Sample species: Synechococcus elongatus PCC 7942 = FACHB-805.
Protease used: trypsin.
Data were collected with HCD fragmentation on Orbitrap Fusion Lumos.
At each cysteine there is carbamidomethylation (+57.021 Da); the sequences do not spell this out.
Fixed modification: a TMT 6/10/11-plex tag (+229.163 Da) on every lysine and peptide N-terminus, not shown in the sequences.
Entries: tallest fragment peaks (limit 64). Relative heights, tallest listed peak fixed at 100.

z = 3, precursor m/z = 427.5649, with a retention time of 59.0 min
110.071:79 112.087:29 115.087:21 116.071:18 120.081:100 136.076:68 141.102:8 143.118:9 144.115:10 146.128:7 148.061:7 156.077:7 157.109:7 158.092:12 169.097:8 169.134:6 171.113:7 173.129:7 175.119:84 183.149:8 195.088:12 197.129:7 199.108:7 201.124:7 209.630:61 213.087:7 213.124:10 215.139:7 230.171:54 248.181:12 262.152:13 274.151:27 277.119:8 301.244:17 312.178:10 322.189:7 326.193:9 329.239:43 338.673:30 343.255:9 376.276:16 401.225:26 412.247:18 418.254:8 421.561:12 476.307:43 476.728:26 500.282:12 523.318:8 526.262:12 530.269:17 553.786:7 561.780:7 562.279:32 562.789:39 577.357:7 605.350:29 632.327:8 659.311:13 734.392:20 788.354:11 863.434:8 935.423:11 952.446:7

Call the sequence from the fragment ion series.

At charge 3+, a precursor m/z of 427.5649 gives a neutral mass of 1279.673 Da.

Stepping through the y ions from the C-terminus, beginning from water plus a proton (19.018):
y1 175.119: +156.101 = R
y3 418.254: +243.135 = maybe R + S; order not shown
y 952.446: +534.192 = unidentified residues
From the final y ion to the whole peptide (MH+): 328.23 = V with the terminal +229.16

We read the b series from the N-terminus, starting from a proton (1.007):
b1 329.239: +328.232 = V with the terminal +229.16
b2 476.307: +147.068 = F
b3 605.350: +129.043 = E
b4 734.392: +129.042 = E
b5 863.434: +129.042 = E
Gap between the last b ion and the whole peptide (MH+, less water): 399.24 = unidentified residues

Result: VFEEE<gap 243.135>R, incomplete where a mass is shown.

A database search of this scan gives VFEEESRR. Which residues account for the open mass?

243.135 = SR (calculated 243.133)
Its calculated mass is 1279.672 Da, and the precursor gives 1279.673.

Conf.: 0.99
Peak assignments: {"175.119": "y_1", "418.254": "y_3", "209.630": "y_3(2+)", "274.151": "y_4(2+)", "338.673": "y_5(2+)", "952.446": "y_7", "476.728": "y_7(2+)", "329.239": "b_1", "476.307": "b_2", "605.350": "b_3", "734.392": "b_4", "863.434": "b_5", "553.786": "b_7(2+)", "157.109": "y_1-18", "158.092": "y_1-17", "401.225": "y_3-17", "530.269": "y_4-17", "659.311": "y_5-17", "788.354": "y_6-17", "935.423": "y_7-17", "301.244": "a_1", "577.357": "a_3", "421.561": "parent-18(3+)", "277.119": "internal-FE", "112.087": "imm(R-17)", "120.081": "imm(F)", "230.171": "cleaved tag"}